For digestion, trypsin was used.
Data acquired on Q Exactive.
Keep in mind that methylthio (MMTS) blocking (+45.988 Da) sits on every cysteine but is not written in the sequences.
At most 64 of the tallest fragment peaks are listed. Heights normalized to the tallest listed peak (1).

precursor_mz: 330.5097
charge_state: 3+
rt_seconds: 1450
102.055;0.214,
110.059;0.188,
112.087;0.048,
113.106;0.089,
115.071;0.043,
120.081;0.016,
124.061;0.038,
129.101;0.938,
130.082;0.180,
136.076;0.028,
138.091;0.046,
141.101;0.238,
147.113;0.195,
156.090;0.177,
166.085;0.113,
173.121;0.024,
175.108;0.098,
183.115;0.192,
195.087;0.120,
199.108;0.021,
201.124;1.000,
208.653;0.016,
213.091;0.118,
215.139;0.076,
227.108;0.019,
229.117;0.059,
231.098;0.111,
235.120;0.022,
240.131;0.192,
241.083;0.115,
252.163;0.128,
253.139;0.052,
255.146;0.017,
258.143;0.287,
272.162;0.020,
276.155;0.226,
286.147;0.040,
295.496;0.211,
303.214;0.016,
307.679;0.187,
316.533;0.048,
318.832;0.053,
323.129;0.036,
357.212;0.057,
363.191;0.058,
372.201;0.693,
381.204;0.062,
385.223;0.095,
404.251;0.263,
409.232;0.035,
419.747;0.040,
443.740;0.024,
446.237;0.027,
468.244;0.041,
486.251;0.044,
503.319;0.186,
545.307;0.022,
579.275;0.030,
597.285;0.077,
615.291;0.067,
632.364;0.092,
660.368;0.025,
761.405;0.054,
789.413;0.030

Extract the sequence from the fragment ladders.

The precursor sits at m/z 330.5097 with charge 3+, so the neutral mass is 988.507 Da.

Here is the y series, read from the C-terminus and starting from water plus a proton (19.018):
y1 147.113: +128.095 = K
y2 276.155: +129.042 = E
y3 404.251: +128.096 = K
y4 503.319: +99.068 = V
y5 632.364: +129.045 = E
y6 761.405: +129.041 = E
Whole peptide (MH+) minus the last y ion: 228.11 = perhaps D + L/I, or E + V, or M + P (order unknown)

From these steps alone: [228.11 Da]EEVKEK.

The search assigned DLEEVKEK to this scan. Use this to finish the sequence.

- DL: calculated 228.111, observed 228.11
Total: 988.508 Da calculated, 988.507 Da from the precursor.

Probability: 0.99
Marked peaks: 102.06 -> E immonium, 129.10 -> y1-H2O, 147.11 -> y1, 201.12 -> a2, 229.12 -> b2, 252.16 -> y4++, 258.14 -> y2-H2O, 276.16 -> y2, 307.68 -> y5-H2O++, 357.21 -> int EVK, 372.20 -> y6-H2O++, 381.20 -> y6++, 404.25 -> y3, 503.32 -> y4, 632.36 -> y5, 761.41 -> y6